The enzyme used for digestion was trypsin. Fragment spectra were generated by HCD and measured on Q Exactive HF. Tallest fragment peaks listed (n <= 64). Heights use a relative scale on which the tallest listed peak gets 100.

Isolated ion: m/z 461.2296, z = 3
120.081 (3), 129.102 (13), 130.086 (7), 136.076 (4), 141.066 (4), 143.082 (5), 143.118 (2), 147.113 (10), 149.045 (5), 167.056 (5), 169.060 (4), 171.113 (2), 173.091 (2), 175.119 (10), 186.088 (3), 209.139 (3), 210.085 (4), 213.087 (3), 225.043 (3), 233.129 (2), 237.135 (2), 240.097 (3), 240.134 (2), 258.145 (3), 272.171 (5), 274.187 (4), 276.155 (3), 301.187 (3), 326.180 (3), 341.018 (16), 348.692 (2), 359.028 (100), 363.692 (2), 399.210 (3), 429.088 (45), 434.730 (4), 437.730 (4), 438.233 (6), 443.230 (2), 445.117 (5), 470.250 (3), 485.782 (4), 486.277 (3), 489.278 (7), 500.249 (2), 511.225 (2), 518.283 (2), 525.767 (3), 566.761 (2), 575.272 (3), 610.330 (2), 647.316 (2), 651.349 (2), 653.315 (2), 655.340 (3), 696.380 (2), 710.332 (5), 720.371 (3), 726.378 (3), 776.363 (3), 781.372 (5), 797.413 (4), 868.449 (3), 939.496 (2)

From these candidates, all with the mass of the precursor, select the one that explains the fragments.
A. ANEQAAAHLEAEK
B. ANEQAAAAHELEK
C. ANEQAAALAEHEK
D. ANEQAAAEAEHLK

B, ANEQAAAAHELEK. b and y ions with a match: 11 for A, 13 for B, 11 for C and 10 for D.

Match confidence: 0.99
Fragment annotation:
mz,ion
147.11,y1
276.16,y2
518.28,y4
655.34,y5
726.38,y6
363.69,y6++
797.41,y7
399.21,y7++
868.45,y8
434.73,y8++
939.50,y9
470.25,y9++
186.09,b2
129.10,y1-H2O
130.09,y1-NH3
258.15,y2-H2O
525.77,y10-NH3++
647.32,y12-NH3++
169.06,b2-NH3